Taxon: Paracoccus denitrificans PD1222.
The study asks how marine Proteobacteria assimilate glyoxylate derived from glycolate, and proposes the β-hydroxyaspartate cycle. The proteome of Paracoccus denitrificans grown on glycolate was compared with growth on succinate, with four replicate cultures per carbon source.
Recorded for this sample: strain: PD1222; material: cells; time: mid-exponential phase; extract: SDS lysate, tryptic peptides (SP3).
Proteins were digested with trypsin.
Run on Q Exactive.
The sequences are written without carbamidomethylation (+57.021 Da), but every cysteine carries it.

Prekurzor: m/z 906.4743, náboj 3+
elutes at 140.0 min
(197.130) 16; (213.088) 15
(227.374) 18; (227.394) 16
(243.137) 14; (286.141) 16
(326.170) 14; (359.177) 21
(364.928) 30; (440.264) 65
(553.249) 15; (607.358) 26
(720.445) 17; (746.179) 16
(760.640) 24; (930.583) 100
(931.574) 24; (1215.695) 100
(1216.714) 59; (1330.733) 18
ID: EIMSVETAAGDLGLDPSTPLLGYVLR
How sure: 60%
Also possible: none of these [40%]
Fragment assignments: int DP at 213.088, b2 at 243.137, int GDL at 286.141, int LDP at 326.170, y5 at 607.358, y6 at 720.445, y8 at 930.583, y11 at 1215.695, y12 at 1330.733